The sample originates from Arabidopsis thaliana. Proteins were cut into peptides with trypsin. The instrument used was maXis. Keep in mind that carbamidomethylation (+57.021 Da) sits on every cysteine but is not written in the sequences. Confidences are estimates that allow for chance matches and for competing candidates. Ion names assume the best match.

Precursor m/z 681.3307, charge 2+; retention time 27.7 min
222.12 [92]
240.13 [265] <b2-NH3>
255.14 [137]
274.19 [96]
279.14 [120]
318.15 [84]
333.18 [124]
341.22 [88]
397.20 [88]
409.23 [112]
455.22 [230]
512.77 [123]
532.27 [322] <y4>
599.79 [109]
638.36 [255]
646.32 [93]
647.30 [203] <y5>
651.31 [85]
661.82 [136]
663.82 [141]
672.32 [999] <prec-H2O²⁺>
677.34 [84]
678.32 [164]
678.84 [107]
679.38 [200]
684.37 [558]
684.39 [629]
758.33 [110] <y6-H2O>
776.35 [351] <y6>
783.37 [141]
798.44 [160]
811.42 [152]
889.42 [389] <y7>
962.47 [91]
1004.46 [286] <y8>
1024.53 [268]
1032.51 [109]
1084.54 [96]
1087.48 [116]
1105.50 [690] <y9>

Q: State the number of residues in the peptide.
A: 11 amino acid residues.

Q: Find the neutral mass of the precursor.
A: 1360.647 Da, from (m/z − 1.00728) × 2.

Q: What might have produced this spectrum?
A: QKTDLEDELDR [99%]

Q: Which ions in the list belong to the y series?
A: y4, y5, y6, y7, y8 and y9.

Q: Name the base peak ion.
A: The peak at m/z 672.32 is assigned to prec-H2O²⁺, which represents the whole peptide after loss of water.

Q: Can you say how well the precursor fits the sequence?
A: Compared with the calculated m/z (681.3308), the error amounts to -0.1 ppm.

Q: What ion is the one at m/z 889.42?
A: mz=889.42; ion=y7; description=the last 7 residues (LEDELDR), charge 1+